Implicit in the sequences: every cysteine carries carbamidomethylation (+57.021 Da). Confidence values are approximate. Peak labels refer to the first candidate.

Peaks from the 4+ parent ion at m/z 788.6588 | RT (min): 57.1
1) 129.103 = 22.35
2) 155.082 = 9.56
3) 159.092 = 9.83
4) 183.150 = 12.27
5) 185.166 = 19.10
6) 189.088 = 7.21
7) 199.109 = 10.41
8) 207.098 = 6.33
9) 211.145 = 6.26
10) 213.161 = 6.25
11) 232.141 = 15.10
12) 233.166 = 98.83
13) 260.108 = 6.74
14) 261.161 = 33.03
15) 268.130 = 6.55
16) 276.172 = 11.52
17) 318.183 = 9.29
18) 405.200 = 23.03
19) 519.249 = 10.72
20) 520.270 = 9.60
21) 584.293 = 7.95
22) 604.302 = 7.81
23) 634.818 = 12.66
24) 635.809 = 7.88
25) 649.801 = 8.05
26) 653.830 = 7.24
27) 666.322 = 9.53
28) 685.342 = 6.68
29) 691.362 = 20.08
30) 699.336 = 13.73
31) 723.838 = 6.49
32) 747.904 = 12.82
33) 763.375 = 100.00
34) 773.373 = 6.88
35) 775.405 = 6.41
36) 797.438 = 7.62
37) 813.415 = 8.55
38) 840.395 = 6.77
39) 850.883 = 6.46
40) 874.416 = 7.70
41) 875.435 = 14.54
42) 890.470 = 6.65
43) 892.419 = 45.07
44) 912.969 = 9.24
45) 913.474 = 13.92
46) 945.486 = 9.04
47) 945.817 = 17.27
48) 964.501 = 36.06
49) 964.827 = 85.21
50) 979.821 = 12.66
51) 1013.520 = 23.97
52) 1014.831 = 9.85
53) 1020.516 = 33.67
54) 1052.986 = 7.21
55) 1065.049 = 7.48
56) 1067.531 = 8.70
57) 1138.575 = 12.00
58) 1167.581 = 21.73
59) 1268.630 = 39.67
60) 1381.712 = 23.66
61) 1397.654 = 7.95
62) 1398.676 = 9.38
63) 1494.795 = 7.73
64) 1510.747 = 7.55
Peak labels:
* 232.141 = y2
* 519.249 = y5
* 666.322 = y6
* 763.375 = y7
* 892.419 = y8
* 1020.516 = y9
* 1167.581 = y10
* 584.293 = y10²⁺
* 1268.630 = y11
* 634.818 = y11²⁺
* 1381.712 = y12
* 691.362 = y12²⁺
* 1494.795 = y13
* 747.904 = y13²⁺
* 797.438 = y14²⁺
* 912.969 = y16²⁺
* 775.405 = y20³⁺
* 813.415 = y21³⁺
* 875.435 = y22³⁺
* 945.486 = y24³⁺
* 964.501 = y25³⁺
* 1013.520 = y26³⁺
* 261.161 = b2
* 318.183 = b3
* 874.416 = y8-H2O
* 1510.747 = y26-H2O²⁺
* 233.166 = a2
* 155.082 = internal-GP
* 183.150 = internal-PI-CO
* 185.166 = internal-VI-CO
* 211.145 = internal-PI
* 213.161 = internal-VI
* 260.108 = internal-CV
* 276.172 = internal-FK
* 159.092 = imm. W
* 913.474 = y16²⁺ isotope
* 945.817 = y24³⁺ isotope
* 964.827 = y25³⁺ isotope
Best hit: IFGPIWNRDN[Deamidated]IACVILTFKEPFGTEGR
Reliability: weak, 45%
Could also be: IFGPIWN[Deamidated]RDNIACVILTFKEPFGTEGR (weak, 45%)

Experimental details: The sample was sourced from Homo sapiens. Conditions of this sample: material: lens fiber cells; extract: urea-insoluble fraction; lens region: outer nucleus. For digestion, trypsin was used. The mass spectrometer used was Q Exactive, with HCD as the fragmentation method.